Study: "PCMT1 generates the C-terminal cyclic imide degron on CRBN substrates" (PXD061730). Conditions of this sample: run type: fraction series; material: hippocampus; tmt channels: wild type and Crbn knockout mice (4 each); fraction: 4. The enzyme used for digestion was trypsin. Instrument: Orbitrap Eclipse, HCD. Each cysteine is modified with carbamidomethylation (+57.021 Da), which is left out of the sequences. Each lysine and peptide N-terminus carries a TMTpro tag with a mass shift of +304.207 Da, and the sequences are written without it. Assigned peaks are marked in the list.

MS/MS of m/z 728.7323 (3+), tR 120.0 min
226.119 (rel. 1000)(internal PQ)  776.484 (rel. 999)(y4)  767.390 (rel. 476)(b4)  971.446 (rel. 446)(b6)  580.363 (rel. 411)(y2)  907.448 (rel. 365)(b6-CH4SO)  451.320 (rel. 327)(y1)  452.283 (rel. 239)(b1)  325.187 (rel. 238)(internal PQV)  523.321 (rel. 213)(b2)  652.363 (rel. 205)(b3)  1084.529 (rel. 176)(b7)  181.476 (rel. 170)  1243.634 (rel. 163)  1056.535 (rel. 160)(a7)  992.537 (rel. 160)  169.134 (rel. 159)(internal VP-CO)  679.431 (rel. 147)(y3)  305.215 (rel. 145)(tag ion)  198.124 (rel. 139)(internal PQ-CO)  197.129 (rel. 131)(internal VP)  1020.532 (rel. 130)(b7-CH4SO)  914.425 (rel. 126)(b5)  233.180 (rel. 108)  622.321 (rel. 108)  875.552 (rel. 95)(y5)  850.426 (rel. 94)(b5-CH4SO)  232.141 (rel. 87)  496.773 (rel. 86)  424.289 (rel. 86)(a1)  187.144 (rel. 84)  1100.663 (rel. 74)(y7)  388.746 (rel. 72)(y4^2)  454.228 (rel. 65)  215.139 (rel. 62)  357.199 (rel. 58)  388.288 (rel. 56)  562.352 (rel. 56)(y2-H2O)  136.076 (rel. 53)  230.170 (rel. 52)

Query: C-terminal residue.
That is lysine (K).

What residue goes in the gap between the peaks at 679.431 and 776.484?
Measured gap 97.053 versus residue mass 97.053: a match to proline (P).

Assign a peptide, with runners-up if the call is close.
FAEDM[+15.9949]GIPQVPVEK 99%

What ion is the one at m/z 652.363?
m/z 652.363, ion b3, the first 3 residues (FAE), charge 1+.